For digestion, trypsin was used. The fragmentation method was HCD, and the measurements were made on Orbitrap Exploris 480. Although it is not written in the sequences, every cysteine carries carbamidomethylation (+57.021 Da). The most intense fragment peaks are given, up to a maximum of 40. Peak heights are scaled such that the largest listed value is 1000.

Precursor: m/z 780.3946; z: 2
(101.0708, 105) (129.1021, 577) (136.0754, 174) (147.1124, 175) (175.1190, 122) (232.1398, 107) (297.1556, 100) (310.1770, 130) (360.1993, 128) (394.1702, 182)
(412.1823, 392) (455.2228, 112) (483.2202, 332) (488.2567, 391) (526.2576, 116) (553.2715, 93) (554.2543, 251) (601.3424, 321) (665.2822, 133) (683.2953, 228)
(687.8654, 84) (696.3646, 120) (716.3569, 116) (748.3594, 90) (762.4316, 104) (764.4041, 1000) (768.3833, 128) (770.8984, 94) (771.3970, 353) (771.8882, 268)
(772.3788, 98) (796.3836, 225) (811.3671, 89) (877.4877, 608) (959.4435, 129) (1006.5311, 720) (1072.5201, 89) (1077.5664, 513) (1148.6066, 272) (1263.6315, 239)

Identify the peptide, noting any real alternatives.
(pyro)-QGKDAAEIYIQQGR (99%)

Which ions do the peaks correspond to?
y1 175.1190 | y2 232.1398 | y3 360.1993 | y4 488.2567 | y5 601.3424 | y6 764.4041 | y7 877.4877 | y8 1006.5311 | y9 1077.5664 | y10 1148.6066 | y11 1263.6315 | y12++ 696.3646 | b3 297.1556 | b4 412.1823 | b5 483.2202 | b6 554.2543 | b7 683.2953 | b8 796.3836 | b9 959.4435 | b10 1072.5201 | y13-NH3++ 716.3569 | b4-H2O 394.1702 | b7-H2O 665.2822 | a5 455.2228 | a6 526.2576 | a8 768.3833 | precursor-NH3++ 771.8882 | immonium Q 101.0708 | immonium Y 136.0754